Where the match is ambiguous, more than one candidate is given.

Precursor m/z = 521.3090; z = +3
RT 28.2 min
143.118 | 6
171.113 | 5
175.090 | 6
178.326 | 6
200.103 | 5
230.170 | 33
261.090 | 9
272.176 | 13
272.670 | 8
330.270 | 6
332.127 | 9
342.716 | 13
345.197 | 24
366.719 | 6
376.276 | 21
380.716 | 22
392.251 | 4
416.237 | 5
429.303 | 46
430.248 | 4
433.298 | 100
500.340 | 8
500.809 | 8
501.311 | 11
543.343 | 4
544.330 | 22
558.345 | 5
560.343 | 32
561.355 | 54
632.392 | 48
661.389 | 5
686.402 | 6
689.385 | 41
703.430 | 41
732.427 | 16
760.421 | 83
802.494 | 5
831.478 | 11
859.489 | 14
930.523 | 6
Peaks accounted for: y1 376.276; y2 433.298; y3 561.355; y4 632.392; y5 703.430; y6 802.494; b2 429.303; b3 560.343; b4 689.385; b4++ 345.197; b5 760.421; b5++ 380.716; b6 859.489; b6++ 430.248; b7 930.523; y3-H2O 543.343; y3-NH3 544.330; y3-NH3++ 272.670; y5-NH3 686.402; a1 330.270; a4 661.389; a5 732.427; internal AV-CO 143.118; internal AV 171.113; internal AQ 200.103; internal ME 261.090; internal AME 332.127; whole tag 230.170
Possible peptides:
#1 K(+229.16)AMEAVAAQGK(+229.16) 95%
PTMs: a TMT 6/10/11-plex tag on K1 and a TMT 6/10/11-plex tag on K11
Theoretical neutral mass: 1560.9063 Da
Explained intensity: 87%
Residues the ladder does not order: K1-A2

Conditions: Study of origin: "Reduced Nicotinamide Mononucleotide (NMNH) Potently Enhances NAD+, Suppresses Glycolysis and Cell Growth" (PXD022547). The sample derives from Homo sapiens. The study tests whether reduced nicotinamide mononucleotide (NMNH) raises NAD+ and NADH more strongly than NMN and how it affects glycolysis, the TCA cycle and cell growth. Proteomics of human cultured cells treated with NMNH or control used TMT sixplex labelling, so each run holds a mix of conditions, apparently split into HPLC fractions. Sample conditions: material: cultured cells. The proteins were cleaved with trypsin. Mass spectrometer: Orbitrap Fusion Lumos. Fragmentation method: HCD.